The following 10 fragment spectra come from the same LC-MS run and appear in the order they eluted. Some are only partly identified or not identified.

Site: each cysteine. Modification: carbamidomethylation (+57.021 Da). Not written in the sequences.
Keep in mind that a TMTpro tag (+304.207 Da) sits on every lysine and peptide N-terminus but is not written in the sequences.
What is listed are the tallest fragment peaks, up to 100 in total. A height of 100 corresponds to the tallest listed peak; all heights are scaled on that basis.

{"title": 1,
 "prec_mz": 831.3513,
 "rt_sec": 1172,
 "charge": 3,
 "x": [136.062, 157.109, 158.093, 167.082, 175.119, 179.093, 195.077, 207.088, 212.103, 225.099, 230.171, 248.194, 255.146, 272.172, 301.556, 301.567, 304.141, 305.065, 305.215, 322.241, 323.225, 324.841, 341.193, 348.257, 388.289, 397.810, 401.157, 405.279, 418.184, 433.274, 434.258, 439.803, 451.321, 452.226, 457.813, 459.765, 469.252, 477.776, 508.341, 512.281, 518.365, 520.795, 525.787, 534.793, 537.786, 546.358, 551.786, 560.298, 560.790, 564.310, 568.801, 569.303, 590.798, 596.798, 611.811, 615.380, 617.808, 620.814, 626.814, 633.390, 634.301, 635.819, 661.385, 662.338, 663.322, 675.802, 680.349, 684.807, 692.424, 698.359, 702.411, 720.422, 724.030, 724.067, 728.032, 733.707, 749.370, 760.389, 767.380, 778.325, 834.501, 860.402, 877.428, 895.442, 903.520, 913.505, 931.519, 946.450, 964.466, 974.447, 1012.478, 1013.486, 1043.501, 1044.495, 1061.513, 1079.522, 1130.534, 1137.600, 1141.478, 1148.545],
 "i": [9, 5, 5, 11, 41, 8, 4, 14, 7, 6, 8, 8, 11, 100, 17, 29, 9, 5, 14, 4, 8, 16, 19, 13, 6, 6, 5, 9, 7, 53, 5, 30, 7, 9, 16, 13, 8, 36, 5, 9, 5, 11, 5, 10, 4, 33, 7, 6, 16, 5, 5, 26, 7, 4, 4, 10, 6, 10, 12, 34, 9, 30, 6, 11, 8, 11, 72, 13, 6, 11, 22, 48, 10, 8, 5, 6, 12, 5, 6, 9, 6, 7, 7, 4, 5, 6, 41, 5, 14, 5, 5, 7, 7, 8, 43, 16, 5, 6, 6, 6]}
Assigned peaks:
y1 175.119
y2 272.172
y6 778.325
b1 433.274
b2 546.358
b3 633.390
b4 720.422
b6 931.519
b7²⁺ 534.793
y1-H2O 157.109
y1-NH3 158.093
y2-NH3 255.146
y3-H3PO4 341.193
y4-H3PO4 469.252
y6-H3PO4 680.349
y7-H3PO4 767.380
y8-H3PO4 895.442
b3-H2O 615.380
b4-H2O 702.411
b6-H2O 913.505
b7-H2O²⁺ 525.787
b8-H3PO4 1137.600
b8-H3PO4²⁺ 569.303
a1 405.279
a2 518.365
a4 692.424
a6 903.520
internal PN 212.103
internal HS(ph) 305.065
cleaved tag 305.215
Best match: QLSSPNHS(ph)PS(ph)QSPNQS(ph)PR [95%]
Monoisotopic mass: 2491.0256 Da
Precursor mass error: +2.6 ppm
Precursor neutral mass: 2491.032 Da
Residues whose order the peaks leave open: P5-N6, S8-S12, P13-S16

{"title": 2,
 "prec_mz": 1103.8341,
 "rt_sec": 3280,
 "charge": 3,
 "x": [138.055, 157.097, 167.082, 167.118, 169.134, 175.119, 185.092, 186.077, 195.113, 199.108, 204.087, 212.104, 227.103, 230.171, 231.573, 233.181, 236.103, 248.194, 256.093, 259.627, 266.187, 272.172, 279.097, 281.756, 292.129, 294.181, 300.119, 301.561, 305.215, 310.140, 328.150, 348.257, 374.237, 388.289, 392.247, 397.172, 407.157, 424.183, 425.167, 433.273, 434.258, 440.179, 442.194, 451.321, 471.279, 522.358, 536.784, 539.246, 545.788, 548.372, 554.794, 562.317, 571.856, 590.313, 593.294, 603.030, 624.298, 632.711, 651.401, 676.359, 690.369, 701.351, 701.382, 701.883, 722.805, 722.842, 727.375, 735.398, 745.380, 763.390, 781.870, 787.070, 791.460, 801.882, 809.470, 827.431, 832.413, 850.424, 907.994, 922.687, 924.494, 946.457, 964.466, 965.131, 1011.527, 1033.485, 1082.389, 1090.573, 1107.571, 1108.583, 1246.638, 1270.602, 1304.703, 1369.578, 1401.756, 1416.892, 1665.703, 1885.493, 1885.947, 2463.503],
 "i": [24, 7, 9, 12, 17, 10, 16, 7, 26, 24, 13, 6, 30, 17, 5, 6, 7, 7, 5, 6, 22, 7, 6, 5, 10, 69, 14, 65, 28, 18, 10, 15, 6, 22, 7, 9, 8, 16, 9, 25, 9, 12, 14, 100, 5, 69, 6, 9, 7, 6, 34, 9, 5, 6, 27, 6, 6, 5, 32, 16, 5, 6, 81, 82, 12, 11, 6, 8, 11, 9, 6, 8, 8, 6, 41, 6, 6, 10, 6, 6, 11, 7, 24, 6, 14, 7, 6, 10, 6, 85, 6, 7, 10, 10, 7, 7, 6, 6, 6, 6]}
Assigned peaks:
y1 451.321
y2 522.358
y3 651.401
y5 809.470
y6 924.494
y7 1011.527
y8 1108.583
y8²⁺ 554.794
y10 1304.703
y11 1401.756
y11²⁺ 701.382
b1 433.273
b2 562.317
b3 676.359
b4 763.390
b5 850.424
b6 964.466
y5-H2O 791.460
y8-H2O 1090.573
y8-H2O²⁺ 545.788
b4-H2O 745.380
b5-H2O 832.413
b6-H2O 946.457
b7-H3PO4 1033.485
a4 735.398
internal PPV 294.181
internal PSD 300.119
internal PET-H2O 310.140
internal PET 328.150
internal PETN 442.194
internal PETNP 539.246
internal PPVPSD 593.294
cleaved tag 305.215
y11²⁺ isotope 701.883
Best match: QENSSNS(ph)S(ph)PAPETNPPVPSDGTEAK picked at isotope +1 [75%]; else QENSSNS(ph)S(ph)PAPETN(deam)PPVPSDGTEAK [10%]; else QENSSNSS(ph)PAPET(ph)NPPVPSDGTEAK picked at isotope +1 [10%]
Precursor neutral mass: 3308.480 Da (M+1 peak)

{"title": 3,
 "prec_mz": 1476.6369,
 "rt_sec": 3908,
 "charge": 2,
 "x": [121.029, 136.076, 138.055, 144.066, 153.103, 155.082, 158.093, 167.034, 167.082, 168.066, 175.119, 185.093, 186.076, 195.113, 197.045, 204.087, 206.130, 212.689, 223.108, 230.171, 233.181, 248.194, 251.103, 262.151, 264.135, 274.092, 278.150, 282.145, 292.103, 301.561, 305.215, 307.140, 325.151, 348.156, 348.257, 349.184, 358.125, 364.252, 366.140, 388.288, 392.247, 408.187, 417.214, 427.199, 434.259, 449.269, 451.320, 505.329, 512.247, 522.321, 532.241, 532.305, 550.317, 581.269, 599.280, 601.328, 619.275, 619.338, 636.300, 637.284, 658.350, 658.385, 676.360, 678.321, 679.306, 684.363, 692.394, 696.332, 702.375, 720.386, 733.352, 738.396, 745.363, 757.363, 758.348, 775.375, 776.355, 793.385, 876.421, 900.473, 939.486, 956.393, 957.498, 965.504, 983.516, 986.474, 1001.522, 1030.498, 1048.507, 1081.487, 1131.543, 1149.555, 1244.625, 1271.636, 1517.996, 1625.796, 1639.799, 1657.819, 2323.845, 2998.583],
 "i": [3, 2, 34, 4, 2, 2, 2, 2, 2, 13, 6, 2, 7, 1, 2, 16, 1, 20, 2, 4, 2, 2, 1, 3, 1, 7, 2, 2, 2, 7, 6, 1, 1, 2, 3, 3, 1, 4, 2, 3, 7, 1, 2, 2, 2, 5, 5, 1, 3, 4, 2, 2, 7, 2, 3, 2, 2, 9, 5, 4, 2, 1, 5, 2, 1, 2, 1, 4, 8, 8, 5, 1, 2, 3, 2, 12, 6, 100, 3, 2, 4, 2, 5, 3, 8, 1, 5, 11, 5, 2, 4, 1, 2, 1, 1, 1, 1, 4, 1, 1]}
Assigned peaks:
y1 175.119
y2 262.151
y3 349.184
y4 512.247
y5 599.280
y6 696.332
y7 793.385
y10 1048.507
b1 392.247
b2 449.269
b3 550.317
b5 738.396
y1-NH3 158.093
y5-H2O 581.269
y6-H2O 678.321
y6-NH3 679.306
y7-H2O 775.375
y7-NH3 776.355
y8-H2O 876.421
y10-H2O 1030.498
y11-H3PO4 1131.543
y12-H3PO4 1244.625
y17-H3PO4 1657.819
b3-H2O 532.305
b4-H2O 619.338
b5-H2O 720.386
a1 364.252
a3 522.321
internal PG 155.082
internal PS-H2O 167.082
internal PS 185.093
internal PP 195.113
internal SY-CO 223.108
internal SY 251.103
internal PPS-H2O 264.135
internal PPS 282.145
internal PSY 348.156
internal AIT(ph) 366.140
internal PPSYS 532.241
internal PPSYSS 619.275
imm. Y 136.076
cleaved tag 305.215
Best match: SGTSTPT(ph)T(ph)PGSTAIT(ph)PGTPPSYSSR [45%]; else SGTSTPT(ph)T(ph)PGSTAITPGT(ph)PPSYSSR [40%]
Precursor neutral mass: 2951.259 Da

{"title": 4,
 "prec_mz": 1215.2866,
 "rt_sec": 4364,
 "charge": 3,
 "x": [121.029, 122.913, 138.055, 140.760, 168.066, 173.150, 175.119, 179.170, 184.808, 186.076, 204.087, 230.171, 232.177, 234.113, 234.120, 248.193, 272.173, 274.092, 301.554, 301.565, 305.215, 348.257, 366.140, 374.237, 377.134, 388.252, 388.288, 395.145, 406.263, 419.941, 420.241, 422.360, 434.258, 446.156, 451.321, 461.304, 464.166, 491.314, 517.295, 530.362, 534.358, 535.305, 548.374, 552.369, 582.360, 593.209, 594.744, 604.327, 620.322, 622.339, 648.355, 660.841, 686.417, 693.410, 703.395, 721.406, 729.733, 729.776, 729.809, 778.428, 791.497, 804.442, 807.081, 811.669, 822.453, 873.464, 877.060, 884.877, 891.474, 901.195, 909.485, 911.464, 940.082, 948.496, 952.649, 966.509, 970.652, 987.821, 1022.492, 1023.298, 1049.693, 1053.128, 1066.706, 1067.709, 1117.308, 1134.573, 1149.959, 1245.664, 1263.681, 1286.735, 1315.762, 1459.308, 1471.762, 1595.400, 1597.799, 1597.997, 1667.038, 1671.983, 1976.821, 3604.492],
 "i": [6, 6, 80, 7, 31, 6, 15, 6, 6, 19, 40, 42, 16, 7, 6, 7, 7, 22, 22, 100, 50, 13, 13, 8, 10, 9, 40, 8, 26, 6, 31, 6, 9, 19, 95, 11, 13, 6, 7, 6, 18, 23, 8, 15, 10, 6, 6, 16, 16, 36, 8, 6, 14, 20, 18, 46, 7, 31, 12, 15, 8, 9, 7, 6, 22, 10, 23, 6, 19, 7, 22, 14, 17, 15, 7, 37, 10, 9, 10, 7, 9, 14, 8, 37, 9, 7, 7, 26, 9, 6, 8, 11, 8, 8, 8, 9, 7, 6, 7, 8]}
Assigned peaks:
y1 451.321
y3 970.652
y4 1067.709
y4²⁺ 534.358
b1 406.263
b2 535.305
b3 622.339
b4 721.406
b5 822.453
b6 909.485
b7 966.509
y3-H2O 952.649
y4-H2O 1049.693
y8-H3PO4²⁺ 877.060
b2-H2O 517.295
b3-H2O 604.327
b4-H2O 703.395
b5-H2O 804.442
b6-H2O 891.474
b7-H2O 948.496
b10-H3PO4 1245.664
b12-H3PO4 1471.762
a4 693.410
cleaved tag 305.215
Best match: TESVTSGPLS(ph)PEGS(ph)PSKS(ph)PSKK [85%]; else TESVTSGPLS(ph)PEGS(ph)PS(ph)KSPSKK [10%]
Monoisotopic mass: 3642.8342 Da
Precursor mass error: +1.0 ppm
Precursor neutral mass: 3642.838 Da
Residues whose order the peaks leave open: P8-S18, S20-K21

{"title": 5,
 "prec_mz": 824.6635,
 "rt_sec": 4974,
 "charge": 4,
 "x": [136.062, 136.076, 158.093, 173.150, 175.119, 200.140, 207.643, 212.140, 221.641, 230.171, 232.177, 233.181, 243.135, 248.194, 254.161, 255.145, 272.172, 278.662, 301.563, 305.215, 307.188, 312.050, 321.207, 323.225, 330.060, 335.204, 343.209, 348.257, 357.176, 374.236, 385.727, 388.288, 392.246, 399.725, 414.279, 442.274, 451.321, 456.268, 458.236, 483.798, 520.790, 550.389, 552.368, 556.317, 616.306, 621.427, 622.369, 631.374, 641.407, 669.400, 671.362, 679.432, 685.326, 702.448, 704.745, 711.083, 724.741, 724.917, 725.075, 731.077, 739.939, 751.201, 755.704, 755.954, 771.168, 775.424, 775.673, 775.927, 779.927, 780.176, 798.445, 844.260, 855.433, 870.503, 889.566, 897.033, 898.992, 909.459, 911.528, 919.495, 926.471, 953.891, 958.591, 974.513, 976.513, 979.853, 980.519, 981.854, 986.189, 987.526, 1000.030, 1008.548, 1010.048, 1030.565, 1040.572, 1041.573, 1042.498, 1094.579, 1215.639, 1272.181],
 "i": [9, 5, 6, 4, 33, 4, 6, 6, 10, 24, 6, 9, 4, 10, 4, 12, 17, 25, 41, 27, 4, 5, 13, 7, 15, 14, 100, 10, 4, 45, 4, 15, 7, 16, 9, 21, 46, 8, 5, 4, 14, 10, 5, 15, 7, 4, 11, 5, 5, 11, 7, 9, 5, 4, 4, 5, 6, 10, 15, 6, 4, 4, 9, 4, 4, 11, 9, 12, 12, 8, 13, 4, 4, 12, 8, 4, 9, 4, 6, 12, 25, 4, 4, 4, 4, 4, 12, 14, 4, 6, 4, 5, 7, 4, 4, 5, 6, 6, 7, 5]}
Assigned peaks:
y1 175.119
y2 272.172
y3 343.209
y4 458.236
y6 616.306
b1 442.274
b1²⁺ 221.641
b2 556.317
b2²⁺ 278.662
b3 669.400
b3²⁺ 335.204
b4 798.445
b4²⁺ 399.725
b5 911.528
b5²⁺ 456.268
b6 1040.572
b6²⁺ 520.790
y1-NH3 158.093
y2-H2O 254.161
y2-NH3 255.145
y7-H3PO4 685.326
y9-H3PO4 855.433
y10-H3PO4 926.471
a1 414.279
a3 641.407
internal NIE 357.176
imm. Y 136.076
cleaved tag 305.215
b6 isotope 1041.573
Best match: HNIEIEY(ph)VPRKSDAGIS(ph)SADAPR picked at isotope +2 [50%]; else HNIEIEYVPRKS(ph)DAGIS(ph)SADAPR picked at isotope +2 [40%]
Precursor neutral mass: 3294.625 Da (M+2 peak)

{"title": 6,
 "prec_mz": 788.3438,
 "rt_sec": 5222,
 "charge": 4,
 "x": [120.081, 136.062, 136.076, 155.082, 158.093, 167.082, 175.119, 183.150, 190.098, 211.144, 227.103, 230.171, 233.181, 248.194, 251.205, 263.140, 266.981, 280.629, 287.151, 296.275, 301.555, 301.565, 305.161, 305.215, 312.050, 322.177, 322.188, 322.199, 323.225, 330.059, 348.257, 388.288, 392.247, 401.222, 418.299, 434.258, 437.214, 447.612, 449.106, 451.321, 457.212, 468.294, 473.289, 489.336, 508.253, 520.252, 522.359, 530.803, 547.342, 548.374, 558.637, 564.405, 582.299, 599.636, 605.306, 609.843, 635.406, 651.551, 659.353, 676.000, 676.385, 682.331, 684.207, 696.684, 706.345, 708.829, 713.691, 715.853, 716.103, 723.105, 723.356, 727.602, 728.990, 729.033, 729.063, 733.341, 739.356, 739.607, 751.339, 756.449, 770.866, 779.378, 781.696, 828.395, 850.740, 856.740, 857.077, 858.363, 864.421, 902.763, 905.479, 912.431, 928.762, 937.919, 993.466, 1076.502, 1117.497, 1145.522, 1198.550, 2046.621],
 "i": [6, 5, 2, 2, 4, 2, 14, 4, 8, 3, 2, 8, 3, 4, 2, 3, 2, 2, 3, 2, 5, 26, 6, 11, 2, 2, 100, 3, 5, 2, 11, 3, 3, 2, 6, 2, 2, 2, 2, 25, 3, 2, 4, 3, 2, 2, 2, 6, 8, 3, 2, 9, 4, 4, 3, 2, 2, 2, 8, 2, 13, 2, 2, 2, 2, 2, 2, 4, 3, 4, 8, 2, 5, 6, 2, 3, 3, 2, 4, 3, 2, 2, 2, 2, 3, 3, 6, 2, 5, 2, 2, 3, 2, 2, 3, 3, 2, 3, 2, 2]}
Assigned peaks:
y1 175.119
y2 322.188
y3 437.214
y4 508.253
y6 751.339
y7 864.421
y8 993.466
b1 418.299
b2 547.342
b3 676.385
b5²⁺ 473.289
b6²⁺ 530.803
b9²⁺ 659.353
y1-NH3 158.093
y2-NH3 305.161
y9-CH4SO 1076.502
imm. F 120.081
cleaved tag 305.215
Best match: LEELRDGAESS(ph)RDS(ph)M(ox)EINEADFR picked at isotope +1 [35%]; else LEELRDGAES(ph)S(ph)RDSM(ox)EINEADFR picked at isotope +1 [30%]; else LEELRDGAES(ph)SRDS(ph)M(ox)EINEADFR picked at isotope +1 [30%]
Precursor neutral mass: 3149.346 Da (M+1 peak)

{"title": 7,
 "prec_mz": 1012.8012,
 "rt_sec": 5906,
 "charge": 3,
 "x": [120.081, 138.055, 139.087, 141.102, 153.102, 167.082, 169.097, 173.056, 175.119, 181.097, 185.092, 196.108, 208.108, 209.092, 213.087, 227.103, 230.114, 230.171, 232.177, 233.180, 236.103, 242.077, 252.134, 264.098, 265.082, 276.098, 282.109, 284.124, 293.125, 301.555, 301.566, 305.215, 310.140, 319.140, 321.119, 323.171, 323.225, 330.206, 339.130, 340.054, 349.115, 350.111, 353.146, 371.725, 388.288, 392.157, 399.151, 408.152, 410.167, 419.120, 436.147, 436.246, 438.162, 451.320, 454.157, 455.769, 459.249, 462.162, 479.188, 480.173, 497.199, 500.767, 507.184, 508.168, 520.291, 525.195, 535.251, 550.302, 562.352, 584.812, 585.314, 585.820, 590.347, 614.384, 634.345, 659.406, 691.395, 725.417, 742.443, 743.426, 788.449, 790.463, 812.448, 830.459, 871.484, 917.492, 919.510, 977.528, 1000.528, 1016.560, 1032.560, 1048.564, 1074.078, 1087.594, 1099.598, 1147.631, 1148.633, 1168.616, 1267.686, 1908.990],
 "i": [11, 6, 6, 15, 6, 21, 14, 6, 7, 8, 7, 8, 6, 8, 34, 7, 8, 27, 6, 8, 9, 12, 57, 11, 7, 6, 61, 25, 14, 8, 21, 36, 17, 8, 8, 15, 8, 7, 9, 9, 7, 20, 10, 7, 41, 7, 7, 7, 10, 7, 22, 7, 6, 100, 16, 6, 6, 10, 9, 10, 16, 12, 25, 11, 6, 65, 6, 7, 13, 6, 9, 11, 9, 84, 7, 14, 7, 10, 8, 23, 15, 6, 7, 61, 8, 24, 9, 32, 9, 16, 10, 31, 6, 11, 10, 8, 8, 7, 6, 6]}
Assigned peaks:
y1 451.320
y2 614.384
y3 742.443
y3²⁺ 371.725
y4 871.484
y4²⁺ 436.246
y5 1000.528
y5²⁺ 500.767
y3-NH3 725.417
cleaved tag 305.215
Best match: M(ox)GCS(ph)LCS(ph)AQKQEEQYK picked at isotope +1 [45%]
Precursor neutral mass: 3035.382 Da (M+1 peak)

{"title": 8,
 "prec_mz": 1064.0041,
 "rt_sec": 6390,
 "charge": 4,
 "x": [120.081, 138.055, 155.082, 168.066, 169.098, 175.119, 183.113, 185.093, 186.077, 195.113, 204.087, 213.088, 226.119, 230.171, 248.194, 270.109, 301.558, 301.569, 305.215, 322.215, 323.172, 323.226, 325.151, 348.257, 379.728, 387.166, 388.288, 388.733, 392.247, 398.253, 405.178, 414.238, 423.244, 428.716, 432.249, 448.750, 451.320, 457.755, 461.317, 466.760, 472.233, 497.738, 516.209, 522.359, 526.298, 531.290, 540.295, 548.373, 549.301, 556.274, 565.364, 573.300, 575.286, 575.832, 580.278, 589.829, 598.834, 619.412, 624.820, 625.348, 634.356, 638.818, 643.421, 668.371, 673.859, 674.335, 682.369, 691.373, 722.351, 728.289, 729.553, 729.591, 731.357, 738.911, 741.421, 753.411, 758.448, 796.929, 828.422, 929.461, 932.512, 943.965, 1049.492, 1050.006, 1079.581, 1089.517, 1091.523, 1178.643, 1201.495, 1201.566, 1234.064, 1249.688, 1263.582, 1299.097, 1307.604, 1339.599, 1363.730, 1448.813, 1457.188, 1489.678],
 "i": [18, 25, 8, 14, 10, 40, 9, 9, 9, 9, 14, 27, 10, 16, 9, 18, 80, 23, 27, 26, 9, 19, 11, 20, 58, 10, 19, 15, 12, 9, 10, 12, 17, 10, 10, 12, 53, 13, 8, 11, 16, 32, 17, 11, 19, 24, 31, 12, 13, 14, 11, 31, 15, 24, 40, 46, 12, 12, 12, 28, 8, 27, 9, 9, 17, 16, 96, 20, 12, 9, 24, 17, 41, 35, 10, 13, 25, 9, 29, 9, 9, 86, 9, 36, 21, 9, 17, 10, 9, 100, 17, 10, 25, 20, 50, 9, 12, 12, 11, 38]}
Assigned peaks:
y1 175.119
y5 573.300
y8 828.422
y11 1089.517
y13 1263.582
y15 1489.678
y18²⁺ 943.965
y20²⁺ 1050.006
b1 461.317
b4²⁺ 428.716
b5²⁺ 472.233
b8²⁺ 638.818
b9²⁺ 674.335
y5-NH3 556.274
b3-H3PO4 643.421
b3-H3PO4²⁺ 322.215
b4-H3PO4 758.448
b4-H3PO4²⁺ 379.728
b5-H3PO4²⁺ 423.244
b6-H3PO4 932.512
b6-H3PO4²⁺ 466.760
b7-H3PO4 1079.581
b7-H3PO4²⁺ 540.295
b7-H2O²⁺ 580.278
b8-H3PO4 1178.643
b8-H3PO4²⁺ 589.829
b9-H3PO4 1249.688
b9-H3PO4²⁺ 625.348
b10-H3PO4 1363.730
b10-H3PO4²⁺ 682.369
b10-H2O²⁺ 722.351
b11-H3PO4²⁺ 738.911
internal PA 169.098
internal SP 185.093
internal PD 213.088
internal LQR 398.253
imm. F 120.081
cleaved tag 305.215
Best match: RLS(ph)DSSFVANLPNGYM(ox)PDLQRPESSSSSPASPATER picked at isotope +2 [98%]
Monoisotopic mass: 4249.9912 Da
Precursor neutral mass: 4251.987 Da (M+2 peak)
Residues whose order the peaks leave open: L2-D4, S6-V8, N10-M16, P17-D18, L19-R21, P22-E23, P29-S31, P32-E35

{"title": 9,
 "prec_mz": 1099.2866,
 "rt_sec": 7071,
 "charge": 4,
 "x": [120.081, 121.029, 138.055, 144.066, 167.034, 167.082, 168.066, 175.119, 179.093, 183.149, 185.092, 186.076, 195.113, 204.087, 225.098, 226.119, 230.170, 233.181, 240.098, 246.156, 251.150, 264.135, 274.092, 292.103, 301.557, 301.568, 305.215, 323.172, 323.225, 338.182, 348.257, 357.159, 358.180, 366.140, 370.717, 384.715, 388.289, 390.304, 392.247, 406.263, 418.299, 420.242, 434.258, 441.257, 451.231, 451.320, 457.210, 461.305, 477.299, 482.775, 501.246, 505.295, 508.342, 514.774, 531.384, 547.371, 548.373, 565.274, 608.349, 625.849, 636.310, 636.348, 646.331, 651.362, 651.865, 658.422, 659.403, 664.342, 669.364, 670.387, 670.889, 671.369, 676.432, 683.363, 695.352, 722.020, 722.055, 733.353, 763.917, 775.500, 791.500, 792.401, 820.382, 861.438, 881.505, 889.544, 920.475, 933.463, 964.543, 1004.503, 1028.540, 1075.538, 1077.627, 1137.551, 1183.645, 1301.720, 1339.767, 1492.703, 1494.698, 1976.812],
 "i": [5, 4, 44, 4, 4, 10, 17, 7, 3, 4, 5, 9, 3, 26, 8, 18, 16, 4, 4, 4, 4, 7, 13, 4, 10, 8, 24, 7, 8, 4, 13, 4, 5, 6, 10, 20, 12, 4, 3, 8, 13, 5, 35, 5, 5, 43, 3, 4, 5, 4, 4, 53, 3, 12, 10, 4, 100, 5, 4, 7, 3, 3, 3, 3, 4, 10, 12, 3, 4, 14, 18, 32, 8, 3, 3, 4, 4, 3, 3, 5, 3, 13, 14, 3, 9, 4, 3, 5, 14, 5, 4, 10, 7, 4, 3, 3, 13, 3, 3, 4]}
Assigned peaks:
y1 451.320
y2 548.373
y3 676.432
y4 775.500
y5 889.544
y9 1339.767
y9²⁺ 670.387
b1 434.258
b2 505.295
y3-H2O 658.422
y3-NH3 659.403
b4-H3PO4 671.369
b6-H3PO4 881.505
b7-H3PO4 1028.540
b10-H3PO4²⁺ 683.363
b13-H3PO4²⁺ 861.438
a1 406.263
a2 477.299
internal PPQ 323.172
internal IHS 338.182
internal PQM 357.159
internal PLM(ox) 358.180
internal PPQQ 451.231
internal PQFQ 501.246
internal PPQQN 565.274
internal PPQQNV 664.342
internal PLM(ox)IHS 695.352
imm. F 120.081
cleaved tag 305.215
y9²⁺ isotope 670.889
Best match: EAPS(ph)PLM(ox)IHSPQMPQFQSLTHQS(ph)PPQQNVQPK picked at isotope +2 [60%]; else EAPS(ph)PLM(ox)IHSPQMPQFQS(ph)LTHQSPPQQNVQPK picked at isotope +2 [15%]; else EAPS(ph)PLM(ox)IHSPQMPQFQSLT(ph)HQSPPQQNVQPK picked at isotope +2 [10%]
Precursor neutral mass: 4393.117 Da (M+2 peak)

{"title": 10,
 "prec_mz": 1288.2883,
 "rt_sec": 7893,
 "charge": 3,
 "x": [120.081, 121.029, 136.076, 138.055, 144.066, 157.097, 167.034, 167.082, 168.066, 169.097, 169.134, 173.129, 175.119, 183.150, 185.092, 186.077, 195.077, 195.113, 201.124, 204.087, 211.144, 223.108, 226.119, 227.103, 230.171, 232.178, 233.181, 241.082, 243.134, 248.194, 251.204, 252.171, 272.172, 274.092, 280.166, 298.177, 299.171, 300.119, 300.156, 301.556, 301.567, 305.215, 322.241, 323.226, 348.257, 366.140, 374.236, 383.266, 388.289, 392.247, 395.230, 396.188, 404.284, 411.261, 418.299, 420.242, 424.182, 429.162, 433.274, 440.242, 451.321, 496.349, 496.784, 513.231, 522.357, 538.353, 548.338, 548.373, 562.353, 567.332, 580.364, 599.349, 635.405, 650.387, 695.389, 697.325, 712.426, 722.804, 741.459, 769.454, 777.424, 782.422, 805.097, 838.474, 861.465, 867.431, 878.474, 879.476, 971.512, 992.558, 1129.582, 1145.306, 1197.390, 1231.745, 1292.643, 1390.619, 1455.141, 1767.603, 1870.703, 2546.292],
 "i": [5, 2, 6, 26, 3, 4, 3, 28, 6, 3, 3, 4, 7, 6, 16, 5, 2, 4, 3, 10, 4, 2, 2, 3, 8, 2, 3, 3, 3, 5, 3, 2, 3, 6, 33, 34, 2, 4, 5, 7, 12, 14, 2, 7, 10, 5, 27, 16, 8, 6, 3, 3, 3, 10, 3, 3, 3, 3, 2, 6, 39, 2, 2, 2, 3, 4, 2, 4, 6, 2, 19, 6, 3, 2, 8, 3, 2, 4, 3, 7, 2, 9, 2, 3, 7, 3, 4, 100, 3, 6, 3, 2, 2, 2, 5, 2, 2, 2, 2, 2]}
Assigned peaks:
y1 451.321
y2 580.364
y3 695.389
y4 782.422
y5 879.476
y5²⁺ 440.242
y6 992.558
y6²⁺ 496.784
b3 697.325
b5 867.431
b10 1390.619
y2-H2O 562.353
y5-H2O 861.465
b3-H3PO4 599.349
b5-H3PO4 769.454
b7-H3PO4 971.512
b9-H3PO4 1129.582
b10-H3PO4 1292.643
internal IPS-H2O 280.166
internal IPS 298.177
internal QGL 299.171
internal PSD 300.119
internal LGE 300.156
internal LIPS 411.261
internal PSDE 429.162
imm. Y 136.076
cleaved tag 305.215
Best match: S(ph)PQGLSDTGYSSDGISGSLGEIPS(ph)LIPSDEK picked at isotope +1 [20%]; else S(ph)PQGLSDTGYSSDGISGS(ph)LGEIPSLIPSDEK picked at isotope +1 [20%]; else S(ph)PQGLSDTGYSSDGIS(ph)GSLGEIPSLIPSDEK picked at isotope +1 [20%]; else S(ph)PQGLSDTGYSS(ph)DGISGSLGEIPSLIPSDEK picked at isotope +1 [15%]
Precursor neutral mass: 3861.843 Da (M+1 peak)

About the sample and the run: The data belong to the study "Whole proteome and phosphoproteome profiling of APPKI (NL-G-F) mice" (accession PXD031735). The biological material was derived from Mus musculus. Conditions of this sample: material: brain. The protease used was trypsin. Instrument used: Q Exactive HF. Fragmentation used: HCD.